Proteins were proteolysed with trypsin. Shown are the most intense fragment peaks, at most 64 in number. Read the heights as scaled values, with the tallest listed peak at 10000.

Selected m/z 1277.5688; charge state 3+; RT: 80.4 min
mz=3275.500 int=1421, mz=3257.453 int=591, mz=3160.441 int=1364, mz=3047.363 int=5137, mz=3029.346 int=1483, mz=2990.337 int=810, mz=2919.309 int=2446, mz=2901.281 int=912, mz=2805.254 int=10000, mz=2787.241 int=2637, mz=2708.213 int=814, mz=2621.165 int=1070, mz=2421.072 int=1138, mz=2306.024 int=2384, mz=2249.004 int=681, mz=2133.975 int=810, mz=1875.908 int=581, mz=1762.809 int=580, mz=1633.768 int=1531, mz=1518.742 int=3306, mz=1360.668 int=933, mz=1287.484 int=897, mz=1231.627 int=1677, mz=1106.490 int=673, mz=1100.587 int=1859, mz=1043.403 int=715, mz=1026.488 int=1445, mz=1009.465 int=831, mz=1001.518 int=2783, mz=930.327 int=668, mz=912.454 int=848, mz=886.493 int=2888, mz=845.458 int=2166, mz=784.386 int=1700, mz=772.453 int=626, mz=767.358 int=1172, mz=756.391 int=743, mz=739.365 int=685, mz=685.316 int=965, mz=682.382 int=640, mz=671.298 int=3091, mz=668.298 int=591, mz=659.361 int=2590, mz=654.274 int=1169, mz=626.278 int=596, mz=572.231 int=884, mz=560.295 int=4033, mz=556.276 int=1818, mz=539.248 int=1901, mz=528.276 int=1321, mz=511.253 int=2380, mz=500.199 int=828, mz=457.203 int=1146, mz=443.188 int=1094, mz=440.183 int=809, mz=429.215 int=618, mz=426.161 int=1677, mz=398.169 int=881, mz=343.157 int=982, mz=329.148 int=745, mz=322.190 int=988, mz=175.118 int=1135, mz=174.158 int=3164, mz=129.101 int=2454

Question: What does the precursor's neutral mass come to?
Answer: 3829.685 Da, from (m/z − 1.00728) × 3.

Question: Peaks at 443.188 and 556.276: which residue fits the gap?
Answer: With a residue mass of 113.084, leucine or isoleucine (L/I) matches the gap of 113.088.

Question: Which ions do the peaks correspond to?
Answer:
| m/z | ion |
|---|---|
| 175.118 | y1+ |
| 322.190 | y2+ |
| 560.295 | y4+ |
| 659.361 | y5+ |
| 772.453 | y6+ |
| 886.493 | y7+ |
| 1001.518 | y8+ |
| 1100.587 | y9+ |
| 1231.627 | y10+ |
| 1360.668 | y11+ |
| 1518.742 | y13+ |
| 1633.768 | y14+ |
| 1762.809 | y15+ |
| 1875.908 | y16+ |
| 2133.975 | y18+ |
| 2249.004 | y19+ |
| 2306.024 | y20+ |
| 2421.072 | y21+ |
| 2621.165 | y23+ |
| 2708.213 | y24+ |
| 2805.254 | y25+ |
| 2919.309 | y26+ |
| 2990.337 | y27+ |
| 3047.363 | y28+ |
| 3160.441 | y29+ |
| 329.148 | b4+ |
| 443.188 | b5+ |
| 556.276 | b6+ |
| 671.298 | b7+ |
| 784.386 | b8+ |
| 912.454 | b10+ |
| 1026.488 | b11+ |
| 2787.241 | y25-H2O+ |
| 2901.281 | y26-H2O+ |
| 3029.346 | y28-H2O+ |
| 3257.453 | y30-H2O+ |
| 426.161 | b5-NH3+ |
| 539.248 | b6-NH3+ |
| 654.274 | b7-NH3+ |
| 767.358 | b8-NH3+ |
| 1009.465 | b11-NH3+ |
| 1106.490 | b12-NH3+ |
| 129.101 | a2+ |
| 528.276 | a6+ |
| 756.391 | a8+ |
| 500.199 | int(PSAED) |

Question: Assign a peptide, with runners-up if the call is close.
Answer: VGGDNIDIGANPSAEDGDEELEDGTEMVN(deam)NIVHTFR - 0.98

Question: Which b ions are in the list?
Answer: b4, b5, b6, b7, b8, b10 and b11.

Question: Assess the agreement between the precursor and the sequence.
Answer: Using the theoretical m/z of 1277.5693, one obtains an error of -0.4 ppm.

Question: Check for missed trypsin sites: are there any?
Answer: No missed cleavages.

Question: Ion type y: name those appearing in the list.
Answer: y1, y2, y4, y5, y6, y7, y8, y9, y10, y11, y13, y14, y15, y16, y18, y19, y20, y21, y23, y24, y25, y26, y27, y28 and y29.